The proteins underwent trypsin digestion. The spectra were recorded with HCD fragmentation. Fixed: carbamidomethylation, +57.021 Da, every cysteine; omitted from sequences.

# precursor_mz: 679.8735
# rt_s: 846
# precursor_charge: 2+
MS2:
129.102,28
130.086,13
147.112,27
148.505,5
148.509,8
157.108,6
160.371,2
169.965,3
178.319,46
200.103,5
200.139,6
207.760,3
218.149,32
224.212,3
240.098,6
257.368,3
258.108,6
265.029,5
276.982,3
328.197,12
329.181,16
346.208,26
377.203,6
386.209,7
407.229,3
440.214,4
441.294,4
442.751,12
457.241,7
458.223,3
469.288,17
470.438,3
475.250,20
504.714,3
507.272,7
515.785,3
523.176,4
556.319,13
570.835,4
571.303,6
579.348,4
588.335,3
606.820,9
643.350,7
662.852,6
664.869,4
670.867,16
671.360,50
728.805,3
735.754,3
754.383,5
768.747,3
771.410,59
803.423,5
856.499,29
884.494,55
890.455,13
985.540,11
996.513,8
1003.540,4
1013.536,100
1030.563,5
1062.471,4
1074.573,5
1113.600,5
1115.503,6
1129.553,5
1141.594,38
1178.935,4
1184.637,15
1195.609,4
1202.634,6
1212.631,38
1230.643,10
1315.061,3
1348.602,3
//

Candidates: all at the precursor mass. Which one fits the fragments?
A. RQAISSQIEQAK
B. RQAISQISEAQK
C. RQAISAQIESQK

The answer is A.

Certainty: 99%
Marked peaks:
- 129.102: y1-18
- 130.086: y1-17
- 147.112: y1
- 200.103: internal QA
- 200.139: y2-18
- 218.149: y2
- 240.098: internal EQ-18
- 258.108: internal EQ
- 328.197: y3-18
- 329.181: y3-17
- 346.208: y3
- 377.203: b7-18^2
- 386.209: b7^2
- 441.294: a4
- 442.751: b8^2
- 457.241: y4-18
- 458.223: y4-17
- 469.288: b4
- 475.250: y4
- 507.272: b9^2
- 556.319: b5
- 571.303: b10^2
- 588.335: y5
- 606.820: b11^2
- 643.350: b6
- 670.867: p-18^2
- 671.360: p-17^2
- 754.383: b7-17
- 771.410: b7
- 803.423: y7
- 856.499: a8
- 884.494: b8
- 890.455: y8
- 985.540: a9
- 996.513: b9-17
- 1003.540: y9
- 1013.536: b9
- 1074.573: y10
- 1113.600: a10
- 1141.594: b10
- 1184.637: a11
- 1195.609: b11-17
- 1202.634: y11
- 1212.631: b11